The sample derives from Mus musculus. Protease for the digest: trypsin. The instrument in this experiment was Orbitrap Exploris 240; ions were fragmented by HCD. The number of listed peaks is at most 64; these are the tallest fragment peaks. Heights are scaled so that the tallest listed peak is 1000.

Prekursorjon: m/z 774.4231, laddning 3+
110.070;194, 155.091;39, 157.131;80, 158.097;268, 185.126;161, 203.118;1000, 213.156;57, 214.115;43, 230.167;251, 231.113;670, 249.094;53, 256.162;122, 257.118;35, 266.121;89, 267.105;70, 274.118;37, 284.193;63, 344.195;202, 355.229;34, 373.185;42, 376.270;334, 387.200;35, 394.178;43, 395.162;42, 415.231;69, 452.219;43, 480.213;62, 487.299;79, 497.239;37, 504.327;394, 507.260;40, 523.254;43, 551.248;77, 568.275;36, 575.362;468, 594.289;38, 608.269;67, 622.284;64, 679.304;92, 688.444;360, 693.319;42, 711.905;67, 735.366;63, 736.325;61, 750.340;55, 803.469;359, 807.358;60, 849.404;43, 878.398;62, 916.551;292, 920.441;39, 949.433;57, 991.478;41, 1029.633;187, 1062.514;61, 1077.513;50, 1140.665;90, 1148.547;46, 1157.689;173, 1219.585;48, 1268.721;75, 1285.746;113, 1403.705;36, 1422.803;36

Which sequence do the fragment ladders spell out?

The neutral mass is 2320.247 Da for the 3+ precursor at m/z 774.4231.

Here is the y series, read from the C-terminus and starting from water plus a proton (19.018):
y1 376.270: +357.252 = K(+229.16)
y2 504.327: +128.057 = Q
y3 575.362: +71.035 = A
y4 688.444: +113.082 = L/I
y5 803.469: +115.025 = D
y6 916.551: +113.082 = L/I
y7 1029.633: +113.082 = L/I
y8 1157.689: +128.056 = Q
y9 1285.746: +128.057 = Q
y10 1422.803: +137.057 = H
Mass difference, last y ion to MH+: 898.45 = a stretch that the mass alone does not identify

b-ion series, N-terminus onward, starting at 1.007 (a proton):
b2 231.113: +230.106 = a mass that would fit E + T, or M + V
b3 344.195: +113.082 = L/I
b4 415.231: +71.036 = A

Joining the ladders at b 415.231 and y 1422.803: 484.23 = a stretch that the mass alone does not identify

Combined: {230.106}LA{484.23}HQQLLDLAQK(+229.16). These steps give only the mass of each gap. Each L may be isoleucine.

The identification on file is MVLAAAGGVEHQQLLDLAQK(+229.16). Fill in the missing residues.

The gap of 230.106 is MV, calculated 230.109.
The gap of 484.23 is AAGGVE, calculated 484.228.
The peptide's calculated mass is 2320.278 Da.

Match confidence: 99%
Labelled peaks:
a2	203.12
b2	231.11
y3	575.36
y2	504.33
y4	688.44
y5	803.47
y1	376.27
y6	916.55
intact tag	230.17
b3	344.20
Imm-H	110.07
y7	1029.63
y8	1157.69
internal-LA	185.13
internal-LAA	256.16
y9	1285.75
y8-NH3	1140.67
internal-HQ	266.12
internal-LA-CO	157.13
y2-NH3	487.30
y9-NH3	1268.72
internal-EH	267.11
b4	415.23
y10^2+	711.91
internal-VLA	284.19
internal-VL	213.16
internal-EH-H2O	249.09
internal-AAA	214.12
internal-HQQ	394.18
internal-EHQ	395.16
internal-HQQL	507.26
y10	1422.80
internal-QQ	257.12
internal-QLL	355.23